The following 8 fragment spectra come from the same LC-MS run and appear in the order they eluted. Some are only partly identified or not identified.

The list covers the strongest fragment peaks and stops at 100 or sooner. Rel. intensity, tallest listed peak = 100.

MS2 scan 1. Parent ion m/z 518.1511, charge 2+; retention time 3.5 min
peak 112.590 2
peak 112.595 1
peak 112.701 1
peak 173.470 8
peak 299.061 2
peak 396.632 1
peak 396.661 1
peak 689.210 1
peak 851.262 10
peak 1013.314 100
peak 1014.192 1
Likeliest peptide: no reliable match

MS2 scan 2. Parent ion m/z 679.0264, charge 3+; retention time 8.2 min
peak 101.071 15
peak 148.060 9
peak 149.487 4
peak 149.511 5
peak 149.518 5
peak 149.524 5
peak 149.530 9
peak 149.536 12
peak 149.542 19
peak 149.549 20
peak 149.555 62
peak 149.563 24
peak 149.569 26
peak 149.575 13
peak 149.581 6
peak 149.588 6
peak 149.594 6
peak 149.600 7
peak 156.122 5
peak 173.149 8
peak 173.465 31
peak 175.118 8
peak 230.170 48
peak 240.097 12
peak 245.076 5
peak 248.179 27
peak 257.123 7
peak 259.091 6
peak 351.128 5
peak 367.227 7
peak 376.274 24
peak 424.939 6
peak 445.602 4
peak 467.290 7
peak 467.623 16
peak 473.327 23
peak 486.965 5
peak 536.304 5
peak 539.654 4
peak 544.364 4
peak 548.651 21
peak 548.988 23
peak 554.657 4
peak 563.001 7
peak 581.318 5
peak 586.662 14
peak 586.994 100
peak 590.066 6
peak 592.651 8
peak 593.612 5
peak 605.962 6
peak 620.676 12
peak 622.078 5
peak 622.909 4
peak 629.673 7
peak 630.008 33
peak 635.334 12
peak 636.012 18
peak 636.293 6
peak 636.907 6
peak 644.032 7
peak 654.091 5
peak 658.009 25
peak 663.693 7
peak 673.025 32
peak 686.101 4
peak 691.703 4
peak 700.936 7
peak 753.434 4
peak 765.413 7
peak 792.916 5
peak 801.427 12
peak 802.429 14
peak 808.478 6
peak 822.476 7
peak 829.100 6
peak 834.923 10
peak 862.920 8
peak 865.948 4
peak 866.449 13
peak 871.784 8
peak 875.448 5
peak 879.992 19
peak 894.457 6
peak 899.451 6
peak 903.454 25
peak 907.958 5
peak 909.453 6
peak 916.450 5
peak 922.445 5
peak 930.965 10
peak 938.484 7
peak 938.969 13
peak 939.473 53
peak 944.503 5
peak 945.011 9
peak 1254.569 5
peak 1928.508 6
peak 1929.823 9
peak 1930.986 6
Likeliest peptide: unidentified

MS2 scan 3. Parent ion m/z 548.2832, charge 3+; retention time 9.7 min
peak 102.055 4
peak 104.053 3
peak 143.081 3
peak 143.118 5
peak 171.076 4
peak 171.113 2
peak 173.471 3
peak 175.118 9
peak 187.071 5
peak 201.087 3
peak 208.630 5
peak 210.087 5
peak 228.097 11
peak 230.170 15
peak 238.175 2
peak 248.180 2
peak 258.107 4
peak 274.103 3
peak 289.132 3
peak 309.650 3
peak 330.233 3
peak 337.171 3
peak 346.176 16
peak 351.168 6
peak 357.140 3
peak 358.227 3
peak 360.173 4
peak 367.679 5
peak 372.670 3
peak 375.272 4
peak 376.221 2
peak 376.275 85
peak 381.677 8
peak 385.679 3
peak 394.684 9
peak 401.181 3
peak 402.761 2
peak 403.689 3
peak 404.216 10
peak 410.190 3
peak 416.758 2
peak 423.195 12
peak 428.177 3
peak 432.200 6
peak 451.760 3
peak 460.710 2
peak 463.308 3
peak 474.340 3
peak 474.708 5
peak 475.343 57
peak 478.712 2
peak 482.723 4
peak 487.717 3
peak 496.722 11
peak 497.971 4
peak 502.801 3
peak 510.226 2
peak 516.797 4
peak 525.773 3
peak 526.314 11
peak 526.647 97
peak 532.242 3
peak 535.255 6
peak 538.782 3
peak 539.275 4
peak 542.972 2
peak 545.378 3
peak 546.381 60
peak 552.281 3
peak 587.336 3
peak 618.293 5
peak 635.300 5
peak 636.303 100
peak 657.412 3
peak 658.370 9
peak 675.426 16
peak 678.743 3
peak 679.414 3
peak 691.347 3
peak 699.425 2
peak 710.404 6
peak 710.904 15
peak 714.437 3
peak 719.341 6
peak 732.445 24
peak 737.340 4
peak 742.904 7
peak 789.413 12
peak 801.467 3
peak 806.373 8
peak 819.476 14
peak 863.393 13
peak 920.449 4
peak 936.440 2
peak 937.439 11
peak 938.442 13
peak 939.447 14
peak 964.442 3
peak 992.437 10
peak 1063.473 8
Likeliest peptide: no confident match

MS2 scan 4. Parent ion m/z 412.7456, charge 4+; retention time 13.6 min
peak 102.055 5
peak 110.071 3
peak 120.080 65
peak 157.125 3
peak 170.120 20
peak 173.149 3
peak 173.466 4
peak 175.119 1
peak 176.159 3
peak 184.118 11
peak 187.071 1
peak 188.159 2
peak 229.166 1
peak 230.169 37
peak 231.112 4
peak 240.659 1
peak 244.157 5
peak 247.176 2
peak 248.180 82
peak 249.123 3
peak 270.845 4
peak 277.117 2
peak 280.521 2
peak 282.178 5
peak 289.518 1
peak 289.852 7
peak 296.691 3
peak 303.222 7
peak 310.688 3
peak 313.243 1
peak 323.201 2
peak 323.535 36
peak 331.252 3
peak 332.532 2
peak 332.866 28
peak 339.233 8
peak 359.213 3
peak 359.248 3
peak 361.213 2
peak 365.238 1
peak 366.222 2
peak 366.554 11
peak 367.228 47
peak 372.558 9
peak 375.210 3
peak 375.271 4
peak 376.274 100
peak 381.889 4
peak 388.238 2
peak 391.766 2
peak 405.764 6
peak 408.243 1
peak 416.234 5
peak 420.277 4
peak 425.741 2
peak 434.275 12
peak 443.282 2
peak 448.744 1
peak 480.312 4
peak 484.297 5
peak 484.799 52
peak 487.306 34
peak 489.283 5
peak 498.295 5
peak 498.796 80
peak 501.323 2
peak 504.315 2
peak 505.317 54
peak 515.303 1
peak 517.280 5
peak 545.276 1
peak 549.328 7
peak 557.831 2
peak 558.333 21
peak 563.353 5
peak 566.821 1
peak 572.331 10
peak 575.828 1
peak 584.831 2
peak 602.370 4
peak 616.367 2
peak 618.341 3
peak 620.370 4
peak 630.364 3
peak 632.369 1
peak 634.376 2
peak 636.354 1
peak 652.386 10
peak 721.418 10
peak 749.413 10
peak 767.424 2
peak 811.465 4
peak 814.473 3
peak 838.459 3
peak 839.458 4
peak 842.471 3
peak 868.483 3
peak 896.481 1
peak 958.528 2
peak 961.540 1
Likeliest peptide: unassigned

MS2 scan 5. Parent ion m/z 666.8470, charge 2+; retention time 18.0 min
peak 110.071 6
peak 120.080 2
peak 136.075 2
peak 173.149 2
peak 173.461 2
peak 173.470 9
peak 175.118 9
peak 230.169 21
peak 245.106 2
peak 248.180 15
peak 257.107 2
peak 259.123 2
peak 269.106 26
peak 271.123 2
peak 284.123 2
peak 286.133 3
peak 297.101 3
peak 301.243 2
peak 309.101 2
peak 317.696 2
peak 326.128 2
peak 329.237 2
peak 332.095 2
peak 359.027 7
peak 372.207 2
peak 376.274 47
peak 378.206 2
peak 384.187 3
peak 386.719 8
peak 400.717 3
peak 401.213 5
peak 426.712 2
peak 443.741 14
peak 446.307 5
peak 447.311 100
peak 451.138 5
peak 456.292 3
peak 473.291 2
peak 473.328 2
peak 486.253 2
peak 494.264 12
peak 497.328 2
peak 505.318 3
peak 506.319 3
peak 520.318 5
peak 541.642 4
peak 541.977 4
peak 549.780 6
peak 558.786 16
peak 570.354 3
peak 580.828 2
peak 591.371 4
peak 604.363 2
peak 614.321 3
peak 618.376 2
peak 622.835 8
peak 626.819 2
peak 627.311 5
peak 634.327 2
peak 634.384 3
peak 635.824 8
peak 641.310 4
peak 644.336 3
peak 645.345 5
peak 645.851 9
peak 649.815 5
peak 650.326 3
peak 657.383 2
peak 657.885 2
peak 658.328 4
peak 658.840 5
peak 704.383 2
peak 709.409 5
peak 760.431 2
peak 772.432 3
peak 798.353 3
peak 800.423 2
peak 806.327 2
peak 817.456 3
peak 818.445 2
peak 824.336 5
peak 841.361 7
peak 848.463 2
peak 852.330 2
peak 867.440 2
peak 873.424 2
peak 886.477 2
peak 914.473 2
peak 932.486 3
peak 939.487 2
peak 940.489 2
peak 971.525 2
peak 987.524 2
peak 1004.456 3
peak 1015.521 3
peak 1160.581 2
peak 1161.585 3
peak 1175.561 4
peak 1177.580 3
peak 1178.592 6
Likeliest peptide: [+229.1629]-VMMAGVNPER - uncertain, 55%
Peak assignments:
- y1 +R, 175.118
- y3 +PE, 401.213
- y5 +VN, 614.321
- y8 +MAG, 873.424
- y9 +M, 1004.456
- b1 +[+229.1629]-V, 329.237
- b6, 818.445
- b7 +N, 932.486
- y3-NH3, 384.187
- b7-H2O, 914.473
- a1, 301.243
- tag ion, 230.169

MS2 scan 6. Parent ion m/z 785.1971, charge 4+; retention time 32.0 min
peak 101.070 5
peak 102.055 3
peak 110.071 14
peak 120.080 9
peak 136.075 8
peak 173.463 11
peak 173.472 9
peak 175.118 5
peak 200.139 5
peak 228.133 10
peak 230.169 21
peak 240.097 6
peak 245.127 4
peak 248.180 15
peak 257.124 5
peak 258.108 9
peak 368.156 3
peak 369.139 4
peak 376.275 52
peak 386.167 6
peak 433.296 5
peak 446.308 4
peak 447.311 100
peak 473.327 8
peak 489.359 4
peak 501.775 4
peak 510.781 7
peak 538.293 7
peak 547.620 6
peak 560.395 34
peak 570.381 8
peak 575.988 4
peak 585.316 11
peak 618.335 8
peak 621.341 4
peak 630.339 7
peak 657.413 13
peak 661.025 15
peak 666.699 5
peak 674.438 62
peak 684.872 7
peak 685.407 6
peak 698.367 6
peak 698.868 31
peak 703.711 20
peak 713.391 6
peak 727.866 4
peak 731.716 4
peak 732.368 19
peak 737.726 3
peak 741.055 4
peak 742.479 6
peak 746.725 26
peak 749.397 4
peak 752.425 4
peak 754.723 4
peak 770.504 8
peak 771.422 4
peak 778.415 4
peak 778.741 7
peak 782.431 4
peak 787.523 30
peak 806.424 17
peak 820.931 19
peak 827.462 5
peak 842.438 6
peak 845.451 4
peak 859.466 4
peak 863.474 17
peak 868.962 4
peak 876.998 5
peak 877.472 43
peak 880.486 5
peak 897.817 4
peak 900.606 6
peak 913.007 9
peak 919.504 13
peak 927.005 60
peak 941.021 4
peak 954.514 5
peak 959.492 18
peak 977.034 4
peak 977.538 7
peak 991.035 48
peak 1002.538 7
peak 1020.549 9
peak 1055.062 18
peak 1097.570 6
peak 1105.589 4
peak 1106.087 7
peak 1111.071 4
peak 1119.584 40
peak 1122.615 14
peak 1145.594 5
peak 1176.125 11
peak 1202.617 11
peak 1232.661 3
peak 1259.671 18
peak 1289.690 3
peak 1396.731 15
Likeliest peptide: unknown

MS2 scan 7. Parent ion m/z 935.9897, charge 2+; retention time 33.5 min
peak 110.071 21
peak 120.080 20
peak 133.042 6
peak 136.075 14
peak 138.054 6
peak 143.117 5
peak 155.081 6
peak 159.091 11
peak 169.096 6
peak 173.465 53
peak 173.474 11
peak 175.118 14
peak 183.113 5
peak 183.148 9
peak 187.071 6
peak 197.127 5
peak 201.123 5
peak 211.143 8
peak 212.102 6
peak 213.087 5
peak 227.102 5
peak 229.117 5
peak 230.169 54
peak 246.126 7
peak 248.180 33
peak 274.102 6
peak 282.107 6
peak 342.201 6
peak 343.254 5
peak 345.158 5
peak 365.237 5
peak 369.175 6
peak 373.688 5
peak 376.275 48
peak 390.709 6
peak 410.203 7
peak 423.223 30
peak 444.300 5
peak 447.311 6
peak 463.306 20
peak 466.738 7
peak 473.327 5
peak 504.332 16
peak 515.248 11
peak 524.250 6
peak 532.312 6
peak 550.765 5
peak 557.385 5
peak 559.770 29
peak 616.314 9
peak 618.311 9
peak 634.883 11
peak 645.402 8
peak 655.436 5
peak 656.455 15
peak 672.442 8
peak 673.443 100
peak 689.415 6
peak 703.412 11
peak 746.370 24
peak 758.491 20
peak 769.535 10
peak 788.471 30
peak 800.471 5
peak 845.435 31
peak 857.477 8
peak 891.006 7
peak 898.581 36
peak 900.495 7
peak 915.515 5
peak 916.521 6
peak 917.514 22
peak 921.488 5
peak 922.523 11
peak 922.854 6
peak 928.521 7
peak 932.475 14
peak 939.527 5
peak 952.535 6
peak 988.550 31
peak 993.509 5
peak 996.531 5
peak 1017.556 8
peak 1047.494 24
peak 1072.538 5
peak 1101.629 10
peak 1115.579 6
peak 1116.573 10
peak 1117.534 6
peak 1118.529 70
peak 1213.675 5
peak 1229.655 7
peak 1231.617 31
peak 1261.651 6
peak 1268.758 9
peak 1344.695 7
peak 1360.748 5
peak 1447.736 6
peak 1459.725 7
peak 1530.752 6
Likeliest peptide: none found

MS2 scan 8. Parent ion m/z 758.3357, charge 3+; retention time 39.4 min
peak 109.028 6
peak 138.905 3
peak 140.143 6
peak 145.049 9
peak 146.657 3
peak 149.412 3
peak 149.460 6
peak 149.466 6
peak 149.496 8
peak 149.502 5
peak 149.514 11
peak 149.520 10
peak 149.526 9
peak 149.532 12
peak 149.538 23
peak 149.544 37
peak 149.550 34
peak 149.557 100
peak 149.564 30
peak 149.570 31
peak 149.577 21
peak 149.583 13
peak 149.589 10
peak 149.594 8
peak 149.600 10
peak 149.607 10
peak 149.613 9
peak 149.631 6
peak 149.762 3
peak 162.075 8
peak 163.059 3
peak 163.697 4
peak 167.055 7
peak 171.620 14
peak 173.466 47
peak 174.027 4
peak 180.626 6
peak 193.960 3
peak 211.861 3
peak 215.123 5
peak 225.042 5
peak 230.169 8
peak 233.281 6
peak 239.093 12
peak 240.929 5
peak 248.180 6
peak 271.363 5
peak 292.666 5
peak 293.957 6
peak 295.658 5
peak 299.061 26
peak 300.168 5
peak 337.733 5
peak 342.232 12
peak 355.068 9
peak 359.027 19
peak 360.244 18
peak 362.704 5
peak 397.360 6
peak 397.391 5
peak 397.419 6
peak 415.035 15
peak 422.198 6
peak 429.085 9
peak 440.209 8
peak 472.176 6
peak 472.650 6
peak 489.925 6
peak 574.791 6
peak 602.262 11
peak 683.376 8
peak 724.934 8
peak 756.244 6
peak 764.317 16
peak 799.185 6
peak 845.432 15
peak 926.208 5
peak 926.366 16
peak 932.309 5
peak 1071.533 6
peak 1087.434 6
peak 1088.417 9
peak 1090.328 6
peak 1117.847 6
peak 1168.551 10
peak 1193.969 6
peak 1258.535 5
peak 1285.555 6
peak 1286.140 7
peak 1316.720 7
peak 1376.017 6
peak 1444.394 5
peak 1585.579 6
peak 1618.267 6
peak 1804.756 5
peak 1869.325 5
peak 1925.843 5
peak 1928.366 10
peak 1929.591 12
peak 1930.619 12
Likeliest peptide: unidentified

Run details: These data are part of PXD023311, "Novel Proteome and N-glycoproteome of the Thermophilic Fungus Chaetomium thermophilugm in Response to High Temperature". Taxon: Thermochaetoides thermophila. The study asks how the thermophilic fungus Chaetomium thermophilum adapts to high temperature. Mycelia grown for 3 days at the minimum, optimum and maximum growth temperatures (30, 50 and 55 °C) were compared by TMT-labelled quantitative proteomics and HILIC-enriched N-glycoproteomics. Sample conditions: strain: CGMCC 3.17990; material: mycelium; medium: CCM medium; time: 3 days growth; temperature: 30, 50 and 55 °C mixed in one TMT set; fraction: 11. Digestion protease: trypsin. Spectra were acquired by HCD fragmentation; the instrument was Q Exactive Plus.